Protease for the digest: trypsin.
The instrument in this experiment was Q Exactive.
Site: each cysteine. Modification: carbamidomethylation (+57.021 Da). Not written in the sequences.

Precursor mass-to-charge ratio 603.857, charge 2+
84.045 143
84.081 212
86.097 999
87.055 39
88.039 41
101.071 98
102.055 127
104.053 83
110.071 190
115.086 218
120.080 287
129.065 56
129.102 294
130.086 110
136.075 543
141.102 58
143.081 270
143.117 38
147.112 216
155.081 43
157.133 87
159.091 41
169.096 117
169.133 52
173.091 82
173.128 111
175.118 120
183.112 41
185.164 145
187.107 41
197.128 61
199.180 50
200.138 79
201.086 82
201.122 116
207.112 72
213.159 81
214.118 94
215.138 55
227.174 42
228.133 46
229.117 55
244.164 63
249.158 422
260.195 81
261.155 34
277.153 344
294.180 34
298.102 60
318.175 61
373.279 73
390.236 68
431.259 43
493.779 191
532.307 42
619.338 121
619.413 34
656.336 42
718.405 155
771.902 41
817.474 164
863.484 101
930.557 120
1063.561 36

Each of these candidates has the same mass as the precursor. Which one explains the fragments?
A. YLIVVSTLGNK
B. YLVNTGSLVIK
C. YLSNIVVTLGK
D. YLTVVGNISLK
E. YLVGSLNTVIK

Final answer: A, YLIVVSTLGNK.

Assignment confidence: 0.99
Identified fragments:
| m/z | ion |
|---|---|
| 84.081 | K-17 immonium |
| 86.097 | L/I immonium |
| 87.055 | N immonium |
| 129.102 | y1-18 |
| 130.086 | y1-17 |
| 136.075 | Y immonium |
| 147.112 | y1 |
| 169.096 | VS-18 internal |
| 185.164 | IV-28 internal |
| 187.107 | VS internal |
| 197.128 | TL-18 internal |
| 199.180 | LI-28 internal |
| 213.159 | IV internal |
| 215.138 | TL internal |
| 227.174 | LI internal |
| 249.158 | a2 |
| 261.155 | y2 |
| 277.153 | b2 |
| 318.175 | y3 |
| 390.236 | b3 |
| 431.259 | y4 |
| 532.307 | y5 |
| 619.338 | y6 |
| 718.405 | y7 |
| 817.474 | y8 |
| 930.557 | y9 |